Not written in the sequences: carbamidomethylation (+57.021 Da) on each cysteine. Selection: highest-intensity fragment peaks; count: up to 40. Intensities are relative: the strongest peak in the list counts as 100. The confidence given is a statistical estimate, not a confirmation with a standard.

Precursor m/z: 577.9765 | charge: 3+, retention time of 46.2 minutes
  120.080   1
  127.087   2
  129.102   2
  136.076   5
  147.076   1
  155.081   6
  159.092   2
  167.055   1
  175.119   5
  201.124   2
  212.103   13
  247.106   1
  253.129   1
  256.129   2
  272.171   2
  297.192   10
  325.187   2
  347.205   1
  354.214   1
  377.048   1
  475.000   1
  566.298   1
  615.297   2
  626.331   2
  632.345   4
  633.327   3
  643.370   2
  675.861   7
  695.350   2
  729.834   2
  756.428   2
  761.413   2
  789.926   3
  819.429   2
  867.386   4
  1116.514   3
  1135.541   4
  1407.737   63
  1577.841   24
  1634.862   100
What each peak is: 1634.862 -> y17; 1407.737 -> y14; 1577.841 -> y16; 212.103 -> b3; 297.192 -> a4; 675.861 -> y13++; 155.081 -> b2; 175.119 -> y1; 136.076 -> Y immonium; 632.345 -> y12++; 272.171 -> y2; 201.124 -> internal SL; 643.370 -> y6; 127.087 -> a2; 325.187 -> b4; 626.331 -> y6-NH3
Ranking:
#1 PGGLGSSSLYGLGASRPR (prob. 0.99)
PTMs: none; Formula: C74H122N24O24; Theoretical neutral mass: 1730.9064 Da; Precursor mass error: +0.7 ppm; Bonds covered: 9 of 17; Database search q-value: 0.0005; Source protein: Keratin, type II cytoskeletal 7 (KRT7, P08729); Position in protein: 31-48; Taxon: Homo sapiens; Measured neutral mass: 1730.908 Da

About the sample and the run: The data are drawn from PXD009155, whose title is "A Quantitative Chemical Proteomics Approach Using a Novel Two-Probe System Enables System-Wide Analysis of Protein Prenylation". The study covers Homo sapiens and Mus musculus. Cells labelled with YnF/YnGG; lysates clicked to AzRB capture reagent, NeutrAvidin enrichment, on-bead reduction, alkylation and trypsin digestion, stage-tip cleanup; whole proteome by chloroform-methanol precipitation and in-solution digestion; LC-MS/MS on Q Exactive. Proteins were subjected to digestion with trypsin. Mass spectrometer used: Q Exactive.